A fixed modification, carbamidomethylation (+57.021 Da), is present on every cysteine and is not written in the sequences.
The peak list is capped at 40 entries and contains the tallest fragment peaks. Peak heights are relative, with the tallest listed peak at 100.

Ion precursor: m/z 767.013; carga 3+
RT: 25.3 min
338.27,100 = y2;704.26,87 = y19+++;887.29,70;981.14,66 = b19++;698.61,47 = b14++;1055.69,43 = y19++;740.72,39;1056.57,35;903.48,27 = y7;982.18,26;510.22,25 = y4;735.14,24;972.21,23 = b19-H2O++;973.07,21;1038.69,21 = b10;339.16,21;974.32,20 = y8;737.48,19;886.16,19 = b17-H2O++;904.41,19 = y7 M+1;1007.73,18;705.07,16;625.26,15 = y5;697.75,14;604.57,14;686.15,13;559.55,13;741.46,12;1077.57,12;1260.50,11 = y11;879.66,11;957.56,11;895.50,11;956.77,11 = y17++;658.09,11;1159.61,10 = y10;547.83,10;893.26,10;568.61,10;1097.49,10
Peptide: TSPTGEKVTHTGQAYDDGDYR isolated at M+1
Assignment confidence: 98%
Formula: C96H144N28O38
Theoretical neutral mass: 2297.0196 Da
Intensity explained: 55%
Protein: NADH dehydrogenase [ubiquinone] iron-sulfur protein 6, mitochondrial (NDUFS6, A0A4X1THU2)
Measured neutral mass: 2298.017 Da (M+1 peak)

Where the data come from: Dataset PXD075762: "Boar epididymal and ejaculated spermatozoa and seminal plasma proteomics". Organism(s): Sus scrofa domesticus. Recorded for this sample: strain: Pietrain; material: ejaculated spermatozoa; health: mature fertile; fraction: gel band 19; extract: SDS extraction, SDS-PAGE in-gel tryptic digest. Digestion was done with trypsin. MS instrument: LTQ Orbitrap Velos | fragmentation: CID. Expect fragment mass errors of up to 0.5 m/z.